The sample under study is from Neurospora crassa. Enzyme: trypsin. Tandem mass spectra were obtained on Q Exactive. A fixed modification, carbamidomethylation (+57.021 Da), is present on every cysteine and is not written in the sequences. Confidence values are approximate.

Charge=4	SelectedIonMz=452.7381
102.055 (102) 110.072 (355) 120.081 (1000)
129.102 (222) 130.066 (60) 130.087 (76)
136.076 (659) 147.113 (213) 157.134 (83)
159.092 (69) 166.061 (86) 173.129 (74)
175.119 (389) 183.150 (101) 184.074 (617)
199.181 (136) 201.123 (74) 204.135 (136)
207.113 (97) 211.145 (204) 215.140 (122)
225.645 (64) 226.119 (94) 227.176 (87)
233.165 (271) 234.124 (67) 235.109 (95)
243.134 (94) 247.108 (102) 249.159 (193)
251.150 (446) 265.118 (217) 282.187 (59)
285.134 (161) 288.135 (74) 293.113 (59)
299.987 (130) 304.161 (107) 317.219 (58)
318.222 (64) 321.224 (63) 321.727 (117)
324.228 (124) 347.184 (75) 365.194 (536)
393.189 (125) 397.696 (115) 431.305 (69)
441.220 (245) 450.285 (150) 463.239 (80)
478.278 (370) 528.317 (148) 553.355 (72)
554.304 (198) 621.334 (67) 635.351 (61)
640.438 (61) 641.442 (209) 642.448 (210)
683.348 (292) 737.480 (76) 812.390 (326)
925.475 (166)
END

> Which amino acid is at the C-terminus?
Arginine, written R.

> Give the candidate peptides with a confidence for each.
IHNLIEYLEELHER (99%)

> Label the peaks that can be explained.
102.055,E immonium
110.072,H immonium
136.076,Y immonium
175.119,y1
251.150,b2
304.161,y2
347.184,b3-H2O
365.194,b3
397.696,y6-H2O++
441.220,y3
450.285,a4
463.239,y7++
478.278,b4
554.304,y4
683.348,y5
812.390,y6
925.475,y7

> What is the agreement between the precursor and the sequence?
The mass error is -1.7 ppm, as the calculated m/z is 452.7389.

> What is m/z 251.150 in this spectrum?
The ion at m/z 251.150 is b2, corresponding to the first 2 residues (IH), charge 1+.